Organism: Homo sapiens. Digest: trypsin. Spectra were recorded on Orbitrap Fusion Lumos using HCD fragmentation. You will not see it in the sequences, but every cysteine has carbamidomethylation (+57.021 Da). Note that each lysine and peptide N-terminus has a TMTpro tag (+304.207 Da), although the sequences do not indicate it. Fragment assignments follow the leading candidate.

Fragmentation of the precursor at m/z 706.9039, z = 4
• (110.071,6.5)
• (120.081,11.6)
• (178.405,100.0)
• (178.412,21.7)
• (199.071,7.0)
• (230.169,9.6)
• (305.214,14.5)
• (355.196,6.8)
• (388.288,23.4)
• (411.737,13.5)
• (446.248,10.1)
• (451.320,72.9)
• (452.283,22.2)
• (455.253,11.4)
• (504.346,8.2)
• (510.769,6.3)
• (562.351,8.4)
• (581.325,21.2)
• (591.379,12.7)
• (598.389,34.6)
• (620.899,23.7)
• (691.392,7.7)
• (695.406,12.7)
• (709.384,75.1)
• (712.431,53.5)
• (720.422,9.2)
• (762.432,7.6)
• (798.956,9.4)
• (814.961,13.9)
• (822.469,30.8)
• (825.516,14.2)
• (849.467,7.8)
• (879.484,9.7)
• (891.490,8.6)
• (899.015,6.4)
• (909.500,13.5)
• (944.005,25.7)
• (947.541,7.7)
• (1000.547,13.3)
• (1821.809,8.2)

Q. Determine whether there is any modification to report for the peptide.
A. No modification to report.

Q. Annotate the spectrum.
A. y1 (451.320), y2 (598.389), y3 (712.431), y4 (825.516), b1 (452.283), b2 (581.325), b3 (709.384), b4 (822.469), b5 (909.500), b9^2+ (814.961), b10^2+ (879.484), b11^2+ (944.005), b12^2+ (1000.547), y3-NH3 (695.406), b5-H2O (891.490), internal-AK (504.346), internal-KE (562.351), internal-SAK (591.379), internal-KEE (691.392), internal-ESAK (720.422), internal-AKEE (762.432), imm(F) (120.081), tag ion (305.214)

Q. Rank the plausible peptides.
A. FEQLSESAKEELINFK
How sure: near certain
Also possible: nothing close

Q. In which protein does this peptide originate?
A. Sorting nexin-5 (SNX5, Q9Y5X3), residues 350 to 365.